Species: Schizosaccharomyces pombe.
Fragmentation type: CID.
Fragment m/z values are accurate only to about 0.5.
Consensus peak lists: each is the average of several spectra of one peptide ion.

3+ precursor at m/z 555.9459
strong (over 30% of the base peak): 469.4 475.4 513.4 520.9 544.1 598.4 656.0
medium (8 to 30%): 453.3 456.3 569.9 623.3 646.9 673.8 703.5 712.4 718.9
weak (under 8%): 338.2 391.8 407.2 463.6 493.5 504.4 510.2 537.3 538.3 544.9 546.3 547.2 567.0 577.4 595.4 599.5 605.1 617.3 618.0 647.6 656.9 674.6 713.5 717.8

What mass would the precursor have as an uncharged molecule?
1664.816 Da, from (m/z − 1.00728) × 3.

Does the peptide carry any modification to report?
None.

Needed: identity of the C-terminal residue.
Phenylalanine (F)

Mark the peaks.
ion	m/z
y4	544.1
y7^2+ +ETH	456.3
y8^2+ +N	513.4
y9^2+ +I	569.9
y10^2+ +G	598.4
y11^2+ +D	656.0
y12^2+ +L	712.4
y12^3+	475.4
y11-H2O^2+	646.9
y12-H2O^2+	703.5
b3-H2O	338.2
b4-H2O	453.3
b6-H2O	623.3
b12-NH3^2+ or b12-H2O^2+	673.8
y4 iso1	544.9

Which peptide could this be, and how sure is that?
ELLDGINETHIQHF
Match confidence: firm

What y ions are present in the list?
y4, y7, y8, y9, y10, y11 and y12.

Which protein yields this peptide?
Fatty acid synthase subunit beta (fas1, Q9UUG0), residues 1074 to 1087.

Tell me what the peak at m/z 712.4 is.
That peak, m/z 712.4, is y12^2+: the last 12 residues (LDGINETHIQHF), charge 2+.